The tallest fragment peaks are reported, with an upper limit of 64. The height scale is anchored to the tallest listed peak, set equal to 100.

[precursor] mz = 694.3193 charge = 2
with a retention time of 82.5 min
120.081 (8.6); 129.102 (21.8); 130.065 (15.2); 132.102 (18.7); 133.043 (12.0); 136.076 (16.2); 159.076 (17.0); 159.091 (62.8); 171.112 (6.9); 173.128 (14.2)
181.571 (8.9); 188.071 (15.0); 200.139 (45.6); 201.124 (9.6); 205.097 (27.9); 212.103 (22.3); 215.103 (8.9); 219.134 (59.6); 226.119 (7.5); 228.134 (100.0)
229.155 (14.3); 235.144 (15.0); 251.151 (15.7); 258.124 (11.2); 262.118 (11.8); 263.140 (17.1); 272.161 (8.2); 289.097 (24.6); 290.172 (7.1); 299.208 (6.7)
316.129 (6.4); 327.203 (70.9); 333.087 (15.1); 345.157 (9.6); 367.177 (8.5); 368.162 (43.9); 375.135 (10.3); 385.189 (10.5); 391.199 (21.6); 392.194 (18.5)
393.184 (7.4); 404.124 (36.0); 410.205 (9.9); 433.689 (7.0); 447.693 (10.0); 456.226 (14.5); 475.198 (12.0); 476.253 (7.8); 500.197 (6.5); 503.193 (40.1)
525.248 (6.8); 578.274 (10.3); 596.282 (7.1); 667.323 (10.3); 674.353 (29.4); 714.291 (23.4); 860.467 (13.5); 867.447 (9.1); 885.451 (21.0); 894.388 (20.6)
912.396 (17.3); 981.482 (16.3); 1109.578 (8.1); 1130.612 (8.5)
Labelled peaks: y1 (132.102), y2 (219.134), y3 (290.172), y4 (476.253), y6 (674.353), y8 (885.451), b2 (215.103), b3 (375.135), b5 (503.193), b7 (714.291), b9 (912.396), y2-H2O (201.124), y3-H2O (272.161), y8-H2O (867.447), b9-H2O (894.388), a5 (475.198), internal-GAP (226.119), internal-C(+57.02)GA (289.097), internal-DC(+57.02)G (333.087), internal-WAS (345.157), internal-PTW-H2O (367.177), internal-PTW (385.189), internal-DC(+57.02)GA (404.124), internal-PNPT (410.205), internal-PTWA (456.226), internal-PNPTW (596.282), internal-PNPTWA (667.323), Imm-C(cam) (133.043), Imm-W (159.091)
Match: VDC(+57.02)GAPNPTWASL
Chance of being right: 99%
Elemental formula: C60H90N16O20S
Precursor error: +0.2 ppm
Intensity explained: 44%
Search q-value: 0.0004
Precursor neutral mass: 1386.624 Da
Cleavage: one end was not made by the enzyme
Residues whose order the peaks leave open: V1-D2, G4-A5, P6-N7, P8-T9

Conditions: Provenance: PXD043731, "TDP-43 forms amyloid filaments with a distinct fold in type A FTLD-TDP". Sample species: Homo sapiens. The protein sample was treated with chymotrypsin for digestion. The instrument was Orbitrap Eclipse, and the fragmentation method was HCD.